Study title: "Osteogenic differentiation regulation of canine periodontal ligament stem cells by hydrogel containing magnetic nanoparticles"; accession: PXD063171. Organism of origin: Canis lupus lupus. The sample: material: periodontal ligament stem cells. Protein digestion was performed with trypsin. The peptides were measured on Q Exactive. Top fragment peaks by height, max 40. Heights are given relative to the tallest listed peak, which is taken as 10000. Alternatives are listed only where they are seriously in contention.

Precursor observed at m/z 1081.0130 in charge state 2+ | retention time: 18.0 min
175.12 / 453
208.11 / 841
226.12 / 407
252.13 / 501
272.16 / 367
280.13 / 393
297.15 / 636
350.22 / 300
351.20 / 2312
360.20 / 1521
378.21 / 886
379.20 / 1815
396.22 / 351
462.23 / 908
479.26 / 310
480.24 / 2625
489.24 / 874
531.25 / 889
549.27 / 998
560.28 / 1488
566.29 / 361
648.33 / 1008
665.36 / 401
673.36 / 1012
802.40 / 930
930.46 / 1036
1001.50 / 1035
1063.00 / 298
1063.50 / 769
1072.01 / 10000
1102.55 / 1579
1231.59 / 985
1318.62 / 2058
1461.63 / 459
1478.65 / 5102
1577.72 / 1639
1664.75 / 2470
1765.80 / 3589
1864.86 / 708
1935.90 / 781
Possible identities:
  QPAVTSVC[Carbamidomethyl]SETAQELAEGQR: 0.99
Protein's organism: Canis lupus
Fragment assignments:
ion	m/z
y1	175.12
b2-H2O	208.11
b2	226.12
internal-AVT	272.16
b3-NH3	280.13
b3	297.15
y3	360.20
b4-H2O	378.21
b4-NH3	379.20
b4	396.22
b5-H2O	479.26
b5-NH3	480.24
y4	489.24
y5	560.28
b6-H2O	566.29
b7-H2O	665.36
y6	673.36
y7	802.40
y8	930.46
y9	1001.50
prec-H2O(2+)	1072.01
y10	1102.55
y11	1231.59
y12	1318.62
y13-NH3	1461.63
y13	1478.65
y14	1577.72
y15	1664.75
y16	1765.80
y17	1864.86
y18	1935.90